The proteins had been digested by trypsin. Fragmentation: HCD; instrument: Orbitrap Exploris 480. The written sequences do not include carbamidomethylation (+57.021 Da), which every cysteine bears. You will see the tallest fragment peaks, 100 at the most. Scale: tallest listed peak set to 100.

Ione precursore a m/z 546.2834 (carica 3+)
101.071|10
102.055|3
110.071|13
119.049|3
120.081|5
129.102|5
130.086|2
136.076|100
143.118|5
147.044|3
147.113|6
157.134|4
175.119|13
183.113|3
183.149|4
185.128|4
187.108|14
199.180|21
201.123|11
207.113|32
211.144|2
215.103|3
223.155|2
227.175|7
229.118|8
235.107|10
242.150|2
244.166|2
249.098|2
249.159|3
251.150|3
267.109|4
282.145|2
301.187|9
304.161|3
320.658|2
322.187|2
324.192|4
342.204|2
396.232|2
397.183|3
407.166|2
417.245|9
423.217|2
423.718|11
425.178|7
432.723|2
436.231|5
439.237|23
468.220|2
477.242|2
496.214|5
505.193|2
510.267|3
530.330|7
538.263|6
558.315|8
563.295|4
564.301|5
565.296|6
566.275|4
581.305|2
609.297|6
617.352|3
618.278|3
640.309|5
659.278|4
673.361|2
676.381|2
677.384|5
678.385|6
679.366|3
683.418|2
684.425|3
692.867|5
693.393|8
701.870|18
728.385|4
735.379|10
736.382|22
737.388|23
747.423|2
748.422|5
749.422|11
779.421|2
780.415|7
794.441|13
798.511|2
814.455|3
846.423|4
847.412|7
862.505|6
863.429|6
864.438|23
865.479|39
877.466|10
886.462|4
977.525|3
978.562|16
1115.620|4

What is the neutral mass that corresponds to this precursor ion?
Subtract 1.00728 from the m/z and multiply the result by 3: 1635.828 Da.

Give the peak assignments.
y1 +R 175.119, y2 +E 304.161, y3 +I 417.245, y4 +I 530.330, y5 +Y 693.393, y6 +T 794.441, y7 +A 865.479, y8 +I 978.562, y9 +H 1115.620, y9^2+ 558.315, y11^2+ +TE 673.361, y12^2+ +G 701.870, y13^2+ +A 737.388, b2 +YA 235.107, b6 659.278, y12-H2O^2+ 692.867, y13-H2O^2+ 728.385, a2 207.113, internal IA-CO 157.134, internal IA 185.128, internal II-CO 199.180, internal HI-CO 223.155, internal II 227.175, internal EH-H2O 249.098, internal HI 251.150, internal EH 267.109, internal HIA 322.187, internal GTEH 425.178, immonium E 102.055, immonium H 110.071, immonium Y 136.076

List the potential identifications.
YAGTEHIATYIIER
How sure: secure

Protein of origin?
Cyclic dehypoxanthine futalosine synthase (mqnC, A0A845VTP8, Streptomyces albidoflavus), residues 49 to 62; number of other genes with the same peptide: 1.

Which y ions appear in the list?
y1, y2, y3, y4, y5, y6, y7, y8, y9, y11, y12 and y13.

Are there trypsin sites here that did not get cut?
The peptide contains none.

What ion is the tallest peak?
The signal at m/z 136.076 corresponds to immonium Y, namely the immonium ion of tyrosine.